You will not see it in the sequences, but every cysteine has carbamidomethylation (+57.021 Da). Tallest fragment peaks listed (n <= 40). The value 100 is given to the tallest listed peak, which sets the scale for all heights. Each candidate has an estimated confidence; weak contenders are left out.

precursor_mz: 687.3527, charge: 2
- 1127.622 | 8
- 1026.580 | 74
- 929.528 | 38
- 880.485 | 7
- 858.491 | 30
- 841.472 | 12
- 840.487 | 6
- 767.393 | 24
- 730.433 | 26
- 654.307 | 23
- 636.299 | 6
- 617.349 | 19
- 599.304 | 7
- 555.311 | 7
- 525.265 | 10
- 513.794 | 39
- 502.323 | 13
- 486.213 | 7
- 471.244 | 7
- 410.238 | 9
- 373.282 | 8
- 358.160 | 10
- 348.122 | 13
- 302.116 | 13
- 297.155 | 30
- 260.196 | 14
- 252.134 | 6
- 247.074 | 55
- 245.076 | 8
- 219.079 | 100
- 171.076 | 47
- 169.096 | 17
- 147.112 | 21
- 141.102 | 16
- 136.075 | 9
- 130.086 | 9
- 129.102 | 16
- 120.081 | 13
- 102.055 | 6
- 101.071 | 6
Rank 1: DMTPAQIDEILK (confidence 99%)
Mods: none | Molecular formula: C59H100N14O21S | Precursor error: +0.0 ppm | Share of listed intensity explained: 83% | Bond coverage: 10 of 11 | Residues whose order the peaks leave open: D1-M2
Labelled peaks:
- 1127.622 | 8 (y10)
- 1026.580 | 74 (y9)
- 929.528 | 38 (y8)
- 880.485 | 7 (n/a)
- 858.491 | 30 (y7)
- 841.472 | 12 (y7-NH3)
- 840.487 | 6 (y7-H2O)
- 767.393 | 24 (n/a)
- 730.433 | 26 (y6)
- 654.307 | 23 (internal PAQIDE)
- 636.299 | 6 (n/a)
- 617.349 | 19 (y5)
- 599.304 | 7 (n/a)
- 555.311 | 7 (y10-H2O^2+)
- 525.265 | 10 (internal PAQID)
- 513.794 | 39 (y9^2+)
- 502.323 | 13 (y4)
- 486.213 | 7 (n/a)
- 471.244 | 7 (internal IDEI)
- 410.238 | 9 (internal PAQI)
- 373.282 | 8 (y3)
- 358.160 | 10 (internal IDE)
- 348.122 | 13 (b3)
- 302.116 | 13 (n/a)
- 297.155 | 30 (internal PAQ)
- 260.196 | 14 (y2)
- 252.134 | 6 (n/a)
- 247.074 | 55 (b2)
- 245.076 | 8 (internal DE)
- 219.079 | 100 (a2)
- 171.076 | 47 (n/a)
- 169.096 | 17 (internal PA)
- 147.112 | 21 (y1)
- 141.102 | 16 (internal PA-CO)
- 136.075 | 9 (n/a)
- 130.086 | 9 (y1-NH3)
- 129.102 | 16 (y1-H2O)
- 120.081 | 13 (n/a)
- 102.055 | 6 (Imm-E)
- 101.071 | 6 (Imm-Q)

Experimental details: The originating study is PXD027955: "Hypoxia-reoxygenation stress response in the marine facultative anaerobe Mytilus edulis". Sample from Mytilus edulis. Sample conditions: material: digestive gland mitochondria; extract: phosphoprotein enrichment; treatment: hypoxia-reoxygenation (10 min anoxia, 15 min reoxygenation). Protein cleavage by trypsin. Note that the instrument was Q Exactive.